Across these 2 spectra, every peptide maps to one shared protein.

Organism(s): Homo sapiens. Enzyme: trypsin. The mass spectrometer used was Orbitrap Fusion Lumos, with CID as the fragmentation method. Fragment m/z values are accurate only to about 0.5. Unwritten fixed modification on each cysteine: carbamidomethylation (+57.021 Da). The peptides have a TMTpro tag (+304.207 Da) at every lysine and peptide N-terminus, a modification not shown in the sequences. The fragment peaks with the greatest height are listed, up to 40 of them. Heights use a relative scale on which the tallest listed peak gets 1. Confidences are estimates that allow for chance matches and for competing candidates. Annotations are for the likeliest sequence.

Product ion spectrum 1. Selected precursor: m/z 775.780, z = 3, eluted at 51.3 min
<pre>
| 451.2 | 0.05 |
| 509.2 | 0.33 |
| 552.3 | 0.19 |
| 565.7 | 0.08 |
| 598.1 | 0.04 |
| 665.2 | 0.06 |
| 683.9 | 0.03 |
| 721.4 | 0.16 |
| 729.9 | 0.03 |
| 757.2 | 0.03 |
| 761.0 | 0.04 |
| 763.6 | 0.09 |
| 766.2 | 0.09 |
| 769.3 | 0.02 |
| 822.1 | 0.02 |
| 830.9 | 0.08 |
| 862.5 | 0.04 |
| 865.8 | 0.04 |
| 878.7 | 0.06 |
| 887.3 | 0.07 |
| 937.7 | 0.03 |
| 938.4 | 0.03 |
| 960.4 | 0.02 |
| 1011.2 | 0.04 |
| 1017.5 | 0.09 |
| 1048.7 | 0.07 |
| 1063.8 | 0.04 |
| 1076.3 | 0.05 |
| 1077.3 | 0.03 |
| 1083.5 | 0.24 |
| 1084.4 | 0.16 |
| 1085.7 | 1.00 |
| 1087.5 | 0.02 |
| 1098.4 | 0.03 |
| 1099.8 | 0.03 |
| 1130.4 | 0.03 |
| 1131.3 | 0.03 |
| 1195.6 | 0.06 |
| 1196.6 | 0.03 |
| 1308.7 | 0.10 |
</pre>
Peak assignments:
y1 +K 451.2
y2 +T 552.3
y8 1098.4
y9 +P 1195.6
y10 +L 1308.7
b7 1017.5
b7^2 509.2
b8 +L 1130.4
b8^2 565.7
b12^2 729.9
b14^2 or y13-H2O^2 830.9
y9+i 1196.6
Sequence: TSPGRVDLPGSSTTLTK (secure, 99%)

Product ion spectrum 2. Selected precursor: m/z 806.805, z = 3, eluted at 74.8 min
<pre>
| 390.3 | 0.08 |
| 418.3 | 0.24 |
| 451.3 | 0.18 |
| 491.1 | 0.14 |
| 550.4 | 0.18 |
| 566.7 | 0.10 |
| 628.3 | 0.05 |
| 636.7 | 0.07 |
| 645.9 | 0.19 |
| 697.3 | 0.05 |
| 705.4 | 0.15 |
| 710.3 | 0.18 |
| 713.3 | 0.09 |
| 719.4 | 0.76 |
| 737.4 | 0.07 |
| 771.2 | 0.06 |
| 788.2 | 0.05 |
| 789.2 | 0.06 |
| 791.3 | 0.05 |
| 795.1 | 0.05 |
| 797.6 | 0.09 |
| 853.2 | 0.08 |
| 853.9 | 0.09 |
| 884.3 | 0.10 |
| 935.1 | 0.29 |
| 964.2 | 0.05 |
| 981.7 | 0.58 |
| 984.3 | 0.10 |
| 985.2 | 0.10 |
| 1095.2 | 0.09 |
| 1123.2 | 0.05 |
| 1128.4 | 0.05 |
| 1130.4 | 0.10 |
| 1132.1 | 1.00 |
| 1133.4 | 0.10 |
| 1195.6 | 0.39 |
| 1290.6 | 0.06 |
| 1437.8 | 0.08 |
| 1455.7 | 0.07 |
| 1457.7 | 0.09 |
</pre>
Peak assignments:
y1 +K 451.3
y2 +V 550.4
y3 +Y 713.3
y5 +GN 884.3
y6 +P 981.7
y6^2 491.1
y7 +F 1128.4
y11^2 791.3
b4^2 566.7
b6 +GT 1290.6
b6^2 645.9
b7 +F 1437.8
b7^2 719.4
b10^2 +PGN 853.9
b11^2 +Y 935.1
b12^2 +V 984.3
b6-H2O^2 636.7
b7-H2O^2 710.3
Sequence: TKFFGTFPGNYVK (secure, 99%)

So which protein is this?
Sorbin and SH3 domain-containing protein 2 (SORBS2, O94875).

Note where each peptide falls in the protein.
TSPGRVDLPGSSTTLTK (277-293), TKFFGTFPGNYVK (1086-1098).

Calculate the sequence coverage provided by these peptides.
The covered part amounts to 30 of 1100 residues (3%).